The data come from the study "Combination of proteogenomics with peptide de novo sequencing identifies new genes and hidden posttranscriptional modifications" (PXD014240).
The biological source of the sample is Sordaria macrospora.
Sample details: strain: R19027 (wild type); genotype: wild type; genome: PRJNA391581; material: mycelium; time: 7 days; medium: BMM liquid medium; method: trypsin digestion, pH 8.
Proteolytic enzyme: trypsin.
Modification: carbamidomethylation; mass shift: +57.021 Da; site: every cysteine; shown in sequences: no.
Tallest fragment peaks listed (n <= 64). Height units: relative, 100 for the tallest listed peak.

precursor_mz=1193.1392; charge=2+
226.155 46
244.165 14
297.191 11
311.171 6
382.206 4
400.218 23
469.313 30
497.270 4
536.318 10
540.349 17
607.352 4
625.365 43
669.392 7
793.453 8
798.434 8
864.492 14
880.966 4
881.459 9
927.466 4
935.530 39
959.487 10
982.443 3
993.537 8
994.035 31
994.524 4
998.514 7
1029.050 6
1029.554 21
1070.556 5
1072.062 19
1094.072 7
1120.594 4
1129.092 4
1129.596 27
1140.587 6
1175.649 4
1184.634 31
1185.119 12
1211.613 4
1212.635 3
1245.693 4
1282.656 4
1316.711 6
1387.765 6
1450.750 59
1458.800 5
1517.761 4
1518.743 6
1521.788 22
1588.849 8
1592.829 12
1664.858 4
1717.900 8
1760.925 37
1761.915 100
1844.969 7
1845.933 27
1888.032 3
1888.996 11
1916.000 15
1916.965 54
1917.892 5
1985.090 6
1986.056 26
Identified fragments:
  244.165 y2 +PK
  469.313 y4 +PK
  540.349 y5 +A
  669.392 y6 +E
  798.434 y7 +E
  998.514 y9 +AE
  1140.587 y11 +AA
  1211.613 y12 +A
  1282.656 y13 +A
  1450.750 y15 +PA
  1521.788 y16 +A
  1592.829 y17 +A
  1760.925 y19 +PA
  880.966 y19^2
  1888.996 y20 +K
  1986.056 y21 +P
  993.537 y21^2
  1029.050 y22^2 +A
  1129.092 y24^2 +AE
  400.218 b4
  497.270 b5 +P
  625.365 b6 +K
  793.453 b8 +PA
  864.492 b9 +A
  935.530 b10 +A
  1245.693 b14
  1387.765 b16 +AA
  1458.800 b17 +A
  1845.933 b20 +EEE
  1916.965 b21 +A
  226.155 y2-18
  311.171 b3-18
  382.206 b4-18
  607.352 b6-18
  1184.634 parent-17^2
  297.191 int(APK)
  536.318 int(PKPAAA)
Suggested sequence: KAEAPKPAAAPAAAAAAEEEAPKPK, firm, 99%
Mods: none; Formula: C105H173N29O34; Calculated mass: 2384.2700 Da; Error: -2.6 ppm; Share of listed intensity explained: 65%; Cleavages seen: 18 of 24; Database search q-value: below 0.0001; Source protein: Uncharacterized protein (SMACR_02671, A0A8S9A356); Organism: Sordaria macrospora; Measured neutral mass: 2384.264 Da; Order taken from the database: A2-E3, P7-A8, P11-A12, P22-K23, P24-K25